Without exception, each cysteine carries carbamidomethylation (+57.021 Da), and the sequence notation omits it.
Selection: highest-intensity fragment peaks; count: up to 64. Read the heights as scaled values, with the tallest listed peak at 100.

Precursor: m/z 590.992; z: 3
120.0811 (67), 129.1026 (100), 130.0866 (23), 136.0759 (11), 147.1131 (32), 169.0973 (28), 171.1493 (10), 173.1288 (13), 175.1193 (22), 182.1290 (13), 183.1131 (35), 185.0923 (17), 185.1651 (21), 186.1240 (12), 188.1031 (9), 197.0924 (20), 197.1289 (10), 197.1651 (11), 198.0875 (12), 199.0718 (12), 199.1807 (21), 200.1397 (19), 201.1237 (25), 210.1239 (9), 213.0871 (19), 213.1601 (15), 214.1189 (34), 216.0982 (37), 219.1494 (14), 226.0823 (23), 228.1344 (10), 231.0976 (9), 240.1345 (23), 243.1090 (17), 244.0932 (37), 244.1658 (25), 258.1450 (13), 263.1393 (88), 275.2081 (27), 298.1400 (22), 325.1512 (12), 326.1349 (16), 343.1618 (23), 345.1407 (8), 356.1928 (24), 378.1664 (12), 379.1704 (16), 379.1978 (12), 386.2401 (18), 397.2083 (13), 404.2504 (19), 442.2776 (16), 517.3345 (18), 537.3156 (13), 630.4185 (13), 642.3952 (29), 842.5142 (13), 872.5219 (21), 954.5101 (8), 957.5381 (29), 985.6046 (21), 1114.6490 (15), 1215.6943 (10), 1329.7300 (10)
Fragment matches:
- 147.1131: y1
- 275.2081: y2
- 404.2504: y3
- 517.3345: y4
- 630.4185: y5
- 872.5219: y7
- 985.6046: y8
- 1114.6490: y9
- 1215.6943: y10
- 1329.7300: y11
- 214.1189: b2
- 343.1618: b3
- 129.1026: y1-H2O
- 130.0866: y1-NH3
- 386.2401: y3-H2O
- 197.0924: b2-NH3
- 325.1512: b3-H2O
- 326.1349: b3-NH3
- 186.1240: a2
- 345.1407: internal NTE
- 356.1928: internal INQ
Match: VNEVNTEINQLIEKK (99%)
PTMs: none
Molecular formula: C76H131N21O27
Monoisotopic mass: 1769.9523 Da
Bonds covered: 12 of 14
Protein match: Intraflagellar transport protein 81 homolog (Ift81, O35594)
Position in protein: 316-330
Taxon: Mus musculus
Measured neutral mass: 1769.954 Da
Residues the ladder does not order: V1-N2, N9-Q10

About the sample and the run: Taxonomy: Mus musculus. Sample conditions: strain: C57BL/6J; material: isolated lung alveolar type 2 cells; genotype: wild type (WT/CreERT). The sample was digested using trypsin. Acquisition: HCD on Q Exactive HF.